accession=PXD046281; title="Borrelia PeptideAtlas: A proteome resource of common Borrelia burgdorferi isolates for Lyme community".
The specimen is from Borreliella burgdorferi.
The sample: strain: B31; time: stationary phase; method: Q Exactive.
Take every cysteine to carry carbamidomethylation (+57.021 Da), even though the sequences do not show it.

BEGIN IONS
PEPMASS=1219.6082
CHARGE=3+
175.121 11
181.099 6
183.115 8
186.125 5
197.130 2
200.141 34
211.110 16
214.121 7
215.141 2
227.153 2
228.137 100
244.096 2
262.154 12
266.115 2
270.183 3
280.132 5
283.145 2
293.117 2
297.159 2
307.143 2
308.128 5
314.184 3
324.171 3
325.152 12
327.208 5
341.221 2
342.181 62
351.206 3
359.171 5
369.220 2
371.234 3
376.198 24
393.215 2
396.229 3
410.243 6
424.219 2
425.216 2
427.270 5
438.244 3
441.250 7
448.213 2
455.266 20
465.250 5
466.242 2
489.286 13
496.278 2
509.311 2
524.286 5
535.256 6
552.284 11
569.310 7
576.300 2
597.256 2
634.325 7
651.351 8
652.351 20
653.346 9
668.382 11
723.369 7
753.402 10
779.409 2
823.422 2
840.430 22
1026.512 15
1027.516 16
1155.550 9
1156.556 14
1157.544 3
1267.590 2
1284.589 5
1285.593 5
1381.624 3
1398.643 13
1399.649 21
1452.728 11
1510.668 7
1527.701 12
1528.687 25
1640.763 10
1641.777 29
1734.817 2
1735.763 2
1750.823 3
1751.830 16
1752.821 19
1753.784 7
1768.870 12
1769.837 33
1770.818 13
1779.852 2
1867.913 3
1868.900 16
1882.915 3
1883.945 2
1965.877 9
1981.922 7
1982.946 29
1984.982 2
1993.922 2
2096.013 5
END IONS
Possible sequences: unknown
Neutral mass: 3655.803 Da